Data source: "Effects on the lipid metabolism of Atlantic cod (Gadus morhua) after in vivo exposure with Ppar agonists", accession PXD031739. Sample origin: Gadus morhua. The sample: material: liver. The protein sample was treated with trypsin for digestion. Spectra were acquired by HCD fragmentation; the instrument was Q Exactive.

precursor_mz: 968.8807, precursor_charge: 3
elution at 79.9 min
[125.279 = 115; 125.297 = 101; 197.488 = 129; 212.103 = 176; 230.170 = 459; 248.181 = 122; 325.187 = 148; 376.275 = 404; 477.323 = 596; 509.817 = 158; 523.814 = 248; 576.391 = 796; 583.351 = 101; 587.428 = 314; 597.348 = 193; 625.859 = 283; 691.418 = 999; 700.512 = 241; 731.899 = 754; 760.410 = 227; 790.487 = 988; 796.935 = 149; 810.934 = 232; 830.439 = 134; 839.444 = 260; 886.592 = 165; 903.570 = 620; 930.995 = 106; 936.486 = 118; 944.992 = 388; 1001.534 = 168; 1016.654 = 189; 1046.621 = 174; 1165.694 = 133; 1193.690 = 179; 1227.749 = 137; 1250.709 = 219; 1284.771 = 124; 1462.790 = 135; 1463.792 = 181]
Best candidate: [+229.1629]-K[+229.1629]IWC[+57.0215]FGPDGTGPNLLVDVTK[+229.1629]
Estimated confidence: 0.99
Runners-up: none in contention
Molecular formula: C125[13C]12H217N28[15N]3O35S
Calculated mass: 2903.6188 Da
Precursor error: +0.5 ppm
Cleavages seen: 17 of 19
Source protein: Tr-type G domain-containing protein (eef2, A0A8C5CQP6)
Residues: 648-667
Taxon: Gadus morhua
Measured neutral mass: 2903.620 Da
Residues the ladder does not order: P7-D8, P12-N13
Marked peaks:
212.103,PN internal
230.170,intact tag
325.187,PNL internal
376.275,y_1
477.323,y_2
523.814,b_4^2+
576.391,y_3
587.428,b_1
597.348,b_5^2+
625.859,b_6^2+
691.418,y_4
700.512,b_2
731.899,b_8^2+
760.410,b_9^2+
790.487,y_5
810.934,b_10^2+
830.439,b_11-H2O^2+
839.444,b_11^2+
886.592,b_3
903.570,y_6
936.486,b_13-NH3^2+
944.992,b_13^2+
1001.534,b_14^2+
1016.654,y_7
1046.621,b_4
1165.694,a_5
1193.690,b_5
1227.749,y_9
1250.709,b_6
1284.771,y_10
1462.790,b_8
1463.792,b_8 isotope